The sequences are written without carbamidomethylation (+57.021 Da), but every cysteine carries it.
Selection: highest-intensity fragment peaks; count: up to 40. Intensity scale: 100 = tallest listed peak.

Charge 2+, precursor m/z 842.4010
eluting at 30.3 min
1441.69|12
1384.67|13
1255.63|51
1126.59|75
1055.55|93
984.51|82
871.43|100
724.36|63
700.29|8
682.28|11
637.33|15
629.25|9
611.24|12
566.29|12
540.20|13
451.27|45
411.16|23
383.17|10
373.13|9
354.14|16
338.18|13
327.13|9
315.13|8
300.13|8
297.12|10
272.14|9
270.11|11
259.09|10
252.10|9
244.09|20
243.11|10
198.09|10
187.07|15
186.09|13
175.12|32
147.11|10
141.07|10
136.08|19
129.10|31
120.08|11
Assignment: GGAGGEEAALFSADLYR
Confidence: very high
Other possibilities: -
PTMs: none
Intensity explained: 87%
Backbone bonds with an ion: 14 of 16
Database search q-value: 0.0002
Protein: Peptide chain release factor 1 (prfA, L7VKM7)
Protein positions: 116-132
Measured neutral mass: 1682.787 Da
Stretches of unproven order: G1-A3
Fragment annotation: y7+ (871.43) | y9+ (1055.55) | y8+ (984.51) | y10+ (1126.59) | y6+ (724.36) | y11+ (1255.63) | y3+ (451.27) | y1+ (175.12) | b6-H2O+ (411.16) | internal GGE (244.09) | immonium Y (136.08) | y5+ (637.33) | internal GE (187.07) | b3+ (186.09) | y12+ (1384.67) | y2+ (338.18) | b7-H2O+ (540.20) | y4+ (566.29) | b8-H2O+ (611.24) | y13+ (1441.69) | immonium F (120.08) | b9-H2O+ (682.28) | b4+ (243.11) | internal EE (259.09) | internal GGEE (373.13) | b8+ (629.25) | a5+ (272.14) | b5+ (300.13) | internal AGGE (315.13) | b9+ (700.29)

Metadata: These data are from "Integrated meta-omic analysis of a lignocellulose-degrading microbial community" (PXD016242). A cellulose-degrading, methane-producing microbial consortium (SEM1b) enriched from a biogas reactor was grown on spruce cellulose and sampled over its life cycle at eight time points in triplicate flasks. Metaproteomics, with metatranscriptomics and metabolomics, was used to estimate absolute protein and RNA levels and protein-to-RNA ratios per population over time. Protein cleavage by trypsin. Instrument: Q Exactive, HCD.